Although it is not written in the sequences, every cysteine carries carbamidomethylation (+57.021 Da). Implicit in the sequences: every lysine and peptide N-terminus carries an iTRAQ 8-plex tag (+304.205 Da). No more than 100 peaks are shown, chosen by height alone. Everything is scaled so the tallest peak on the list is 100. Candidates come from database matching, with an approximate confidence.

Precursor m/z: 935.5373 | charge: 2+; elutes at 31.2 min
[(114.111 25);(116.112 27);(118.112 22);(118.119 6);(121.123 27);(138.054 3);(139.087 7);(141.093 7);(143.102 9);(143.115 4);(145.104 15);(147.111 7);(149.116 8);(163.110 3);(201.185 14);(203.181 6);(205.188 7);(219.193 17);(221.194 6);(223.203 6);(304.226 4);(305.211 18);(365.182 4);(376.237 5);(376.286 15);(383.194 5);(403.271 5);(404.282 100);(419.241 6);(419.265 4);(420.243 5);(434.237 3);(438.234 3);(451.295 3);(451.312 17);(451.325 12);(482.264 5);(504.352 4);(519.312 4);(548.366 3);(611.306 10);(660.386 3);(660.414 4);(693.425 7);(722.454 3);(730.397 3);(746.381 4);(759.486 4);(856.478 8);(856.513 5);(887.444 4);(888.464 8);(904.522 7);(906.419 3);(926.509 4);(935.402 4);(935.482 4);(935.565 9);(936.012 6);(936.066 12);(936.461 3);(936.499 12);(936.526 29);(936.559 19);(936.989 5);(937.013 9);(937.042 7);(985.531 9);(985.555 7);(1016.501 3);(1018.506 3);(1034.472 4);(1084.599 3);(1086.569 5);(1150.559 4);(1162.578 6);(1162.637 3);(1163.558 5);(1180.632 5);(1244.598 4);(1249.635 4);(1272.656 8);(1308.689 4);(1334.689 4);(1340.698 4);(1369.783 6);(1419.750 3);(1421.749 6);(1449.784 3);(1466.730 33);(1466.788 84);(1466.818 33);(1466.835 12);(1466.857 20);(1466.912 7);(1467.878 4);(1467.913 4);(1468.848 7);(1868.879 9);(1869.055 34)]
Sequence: VPPSTVEYLEK
Confidence: very high, 99%
Elemental formula: C72[13C]14H140N18[15N]2O25
Theoretical neutral mass: 1869.0709 Da
Error: -5.8 ppm
Share of listed intensity explained: 31%
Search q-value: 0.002
Protein match: Adipogenesis associated Mth938 domain containing (AAMDC, A0ABI8AGI3)
Taxon: Felis catus
Precursor neutral mass: 1869.060 Da
Stretches of unproven order: P3-T5, Y8-E10
Labelled peaks: b1 (404.282), y10 (1466.818), reporter (116.112), reporter (114.111), reporter (118.112), whole tag (305.211), y1 (451.312), a1 (376.286), int. PPSTVE (611.306), y5 (985.555), reporter (118.119), y9 (1369.783), y4 (856.513), int. PPSTV (482.264), int. PPST (383.194), y6 (1084.599), b10 (1419.750), y10-NH3 (1449.784)

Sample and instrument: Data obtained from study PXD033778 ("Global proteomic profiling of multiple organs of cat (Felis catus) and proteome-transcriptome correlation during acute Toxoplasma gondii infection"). The origin of the sample is Felis catus. Proteins were cut into peptides with trypsin. MS instrument: TripleTOF 5600.